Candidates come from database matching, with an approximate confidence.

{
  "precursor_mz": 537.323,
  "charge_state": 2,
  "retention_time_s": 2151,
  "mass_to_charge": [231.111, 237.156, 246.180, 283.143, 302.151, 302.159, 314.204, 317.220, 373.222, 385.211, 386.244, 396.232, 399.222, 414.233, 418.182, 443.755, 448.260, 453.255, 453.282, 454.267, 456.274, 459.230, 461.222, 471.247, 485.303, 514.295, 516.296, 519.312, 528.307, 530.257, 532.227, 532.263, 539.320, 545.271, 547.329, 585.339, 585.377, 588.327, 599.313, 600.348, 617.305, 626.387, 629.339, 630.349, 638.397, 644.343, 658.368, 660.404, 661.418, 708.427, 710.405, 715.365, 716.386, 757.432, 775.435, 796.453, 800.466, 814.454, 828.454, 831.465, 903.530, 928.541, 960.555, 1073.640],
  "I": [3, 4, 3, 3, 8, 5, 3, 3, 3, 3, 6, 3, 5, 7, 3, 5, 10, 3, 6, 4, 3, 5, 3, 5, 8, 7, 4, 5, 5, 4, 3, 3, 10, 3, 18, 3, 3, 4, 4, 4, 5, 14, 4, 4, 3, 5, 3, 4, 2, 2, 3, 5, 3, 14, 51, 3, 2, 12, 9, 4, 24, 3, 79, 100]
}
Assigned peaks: 246.18 [y2], 317.22 [y3], 448.26 [y4], 547.33 [y5], 660.40 [y6], 775.44 [y7], 903.53 [y8], 960.56 [y9], 414.23 [b4], 626.39 [b6], 757.43 [b7], 828.45 [b8], 443.76 [y8-NH3++], 396.23 [b4-H2O], 800.47 [a8], 1073.64 [precursor], 302.15 [int. VMA]
ID: IGKDIVMAVK
Chance of being right: 99%
PTMs: none
Elemental formula: C48H88N12O13S
Calculated mass: 1072.6315 Da
Intensity explained: 64%
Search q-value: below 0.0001
Protein's organism: Flavobacterium johnsoniae
Order not fixed by the main ion series: V9-K10

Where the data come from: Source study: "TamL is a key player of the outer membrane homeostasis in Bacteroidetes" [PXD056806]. The origin of the sample is Flavobacterium johnsoniae. Experimental condition: medium: CYE medium. Digested with trypsin. These spectra were measured on timsTOF Pro.